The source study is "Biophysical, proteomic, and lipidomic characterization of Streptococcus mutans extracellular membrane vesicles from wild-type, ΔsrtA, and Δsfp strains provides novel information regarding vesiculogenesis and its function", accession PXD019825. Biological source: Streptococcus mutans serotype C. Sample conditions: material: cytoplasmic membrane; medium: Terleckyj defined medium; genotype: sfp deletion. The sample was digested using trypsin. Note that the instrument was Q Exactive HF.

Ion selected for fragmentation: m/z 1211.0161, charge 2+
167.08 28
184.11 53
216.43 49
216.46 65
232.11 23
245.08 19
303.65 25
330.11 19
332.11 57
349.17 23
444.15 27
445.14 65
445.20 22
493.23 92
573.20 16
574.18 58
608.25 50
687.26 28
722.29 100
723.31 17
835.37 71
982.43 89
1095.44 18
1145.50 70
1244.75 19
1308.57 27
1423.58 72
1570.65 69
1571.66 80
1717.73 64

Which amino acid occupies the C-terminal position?
The residue is lysine (K).

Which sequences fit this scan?
QMSDELFFDYYFINDGSSDK, 99%

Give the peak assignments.
y7+ at 722.29, y5+ at 493.23, y9+ at 982.43, y12+ at 1423.58, y8+ at 835.37, y10+ at 1145.50, y13+ at 1570.65, b4-NH3+ at 445.14, y14+ at 1717.73, b5-NH3+ at 574.18, internal SDE at 332.11, y6+ at 608.25, b6-NH3+ at 687.26, y11+ at 1308.57, b4-H2O+ at 444.15, a2+ at 232.11, y3+ at 349.17, internal DE at 245.08, b3-NH3+ at 330.11, b9-H2O+ at 1095.44, b5-H2O+ at 573.20

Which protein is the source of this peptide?
Glycosyltransferase family 2 protein (IGS65_003960, I6L8M3), residues 30 to 49; number of other genes with the same peptide: 1.

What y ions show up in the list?
y3, y5, y6, y7, y8, y9, y10, y11, y12, y13 and y14.